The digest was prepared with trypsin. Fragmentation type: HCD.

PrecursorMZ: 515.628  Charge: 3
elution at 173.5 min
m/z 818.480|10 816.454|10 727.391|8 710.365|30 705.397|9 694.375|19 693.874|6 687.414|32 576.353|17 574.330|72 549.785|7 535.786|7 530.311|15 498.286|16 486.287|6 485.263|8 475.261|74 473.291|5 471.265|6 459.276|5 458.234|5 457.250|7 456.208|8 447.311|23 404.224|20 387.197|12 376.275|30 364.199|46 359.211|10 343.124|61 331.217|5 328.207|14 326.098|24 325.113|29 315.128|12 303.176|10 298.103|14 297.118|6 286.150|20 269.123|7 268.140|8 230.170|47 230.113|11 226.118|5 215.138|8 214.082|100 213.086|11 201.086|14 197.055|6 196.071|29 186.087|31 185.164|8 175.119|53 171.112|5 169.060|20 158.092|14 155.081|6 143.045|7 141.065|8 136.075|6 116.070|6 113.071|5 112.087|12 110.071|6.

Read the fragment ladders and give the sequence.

Charge 3+ and m/z 515.628 put the neutral mass of the precursor at 1543.862 Da.

y ions in order from the C-terminus, measured from water plus a proton (19.018):
y1 376.275: +357.257 = K(+229.16)
y2 447.311: +71.036 = A
y3 576.353: +129.042 = E
y4 705.397: +129.044 = E
y5 818.480: +113.083 = L/I
From the final y ion to the whole peptide (MH+): 726.39 = unidentified residues

b series, read from the N-terminus, beginning at a proton (1.007):
b1 359.211: +358.204 = E with the terminal +229.16
b ion 727.391: +368.180 = unidentified residues

Sequence with mass gaps: [TMT6plex]-E[gap 368.180]LEEAK[TMT6plex]. L stands for leucine or isoleucine, which have the same mass.

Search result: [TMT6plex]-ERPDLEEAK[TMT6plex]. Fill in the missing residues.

- RPD: calculated 368.181, observed 368.180
Whole peptide: calculated 1543.861 Da, measured 1543.862.

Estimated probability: 0.99
Marked peaks: 230.170 (tag ion); 364.199 (b4(2+)); 710.365 (b4-NH3); 376.275 (y1); 447.311 (y2); 576.353 (y3); 498.286 (b2-NH3); 112.087 (Imm-R-NH3); 818.480 (y5); 359.211 (b1); 705.397 (y4); 727.391 (b4); 485.263 (b6(2+)); 549.785 (b7(2+)); 331.217 (a1)